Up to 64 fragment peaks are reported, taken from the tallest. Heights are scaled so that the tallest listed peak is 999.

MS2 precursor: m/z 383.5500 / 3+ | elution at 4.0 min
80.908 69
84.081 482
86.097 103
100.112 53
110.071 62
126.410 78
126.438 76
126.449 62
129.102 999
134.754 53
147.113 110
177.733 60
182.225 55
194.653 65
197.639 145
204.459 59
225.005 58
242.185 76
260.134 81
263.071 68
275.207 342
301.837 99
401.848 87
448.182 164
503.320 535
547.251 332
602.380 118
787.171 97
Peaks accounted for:
84.08 → Imm-K-NH3
86.10 → Imm-L/I
129.10 → y1-H2O
147.11 → y1
194.65 → y3++
275.21 → y2
448.18 → b4
503.32 → y4
547.25 → b5
602.38 → y5
Likeliest peptide: GKDM(+15.99)VVDIKK
Confidence in the match: 99%
Mods: oxidation on M4 | Formula: C49H89N13O16S | Calculated monoisotopic mass: 1147.6271 Da | Precursor mass error: +0.9 ppm | Cleavages seen: 6 of 9 | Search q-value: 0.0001 | Protein: Nuclear movement protein nudC (SMACR_05775, A0A8S8ZL94) | Protein's organism: Sordaria macrospora

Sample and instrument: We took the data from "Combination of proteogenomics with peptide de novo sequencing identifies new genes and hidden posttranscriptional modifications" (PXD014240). The sample under study is from Sordaria macrospora. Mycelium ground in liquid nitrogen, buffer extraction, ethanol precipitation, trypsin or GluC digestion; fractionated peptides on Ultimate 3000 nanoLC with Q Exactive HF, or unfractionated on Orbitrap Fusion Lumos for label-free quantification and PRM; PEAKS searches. Digested with trypsin.